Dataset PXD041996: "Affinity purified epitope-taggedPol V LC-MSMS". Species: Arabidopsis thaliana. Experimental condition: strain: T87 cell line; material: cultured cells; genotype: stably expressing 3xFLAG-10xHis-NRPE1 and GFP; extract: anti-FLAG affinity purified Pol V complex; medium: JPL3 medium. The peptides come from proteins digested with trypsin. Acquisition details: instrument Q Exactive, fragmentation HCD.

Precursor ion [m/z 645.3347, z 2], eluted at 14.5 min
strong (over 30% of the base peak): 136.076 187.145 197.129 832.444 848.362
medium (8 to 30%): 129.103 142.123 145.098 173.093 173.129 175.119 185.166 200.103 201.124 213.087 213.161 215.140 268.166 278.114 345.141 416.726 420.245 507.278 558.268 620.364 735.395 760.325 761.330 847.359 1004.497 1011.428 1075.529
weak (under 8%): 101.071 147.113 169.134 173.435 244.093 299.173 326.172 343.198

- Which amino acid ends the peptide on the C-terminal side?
  It is lysine (K).

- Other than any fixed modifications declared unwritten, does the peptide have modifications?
  The answer is no.

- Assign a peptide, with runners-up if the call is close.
  ITAGDPDLSTTAK [99%]

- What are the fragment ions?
    129.103 y1-H2O+
  145.098 internal TA-CO
  147.113 y1+
  173.093 internal TA
  187.145 a2+
  197.129 b2-H2O+
  201.124 y2-NH3+
  213.087 internal DP
  215.140 b2+
  244.093 internal AGD
  268.166 b3-H2O+
  326.172 internal PDL
  343.198 b4+
  345.141 internal TAGD
  416.726 y8++
  420.245 y4+
  507.278 y5+
  620.364 y6+
  735.395 y7+
  832.444 y8+
  1004.497 y10+
  1075.529 y11+

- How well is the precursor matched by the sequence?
  The calculated m/z is 645.3328, so the error is +2.9 ppm.

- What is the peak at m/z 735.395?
  The m/z 735.395 peak is y7+, meaning the last 7 residues (DLSTTAK), charge 1+.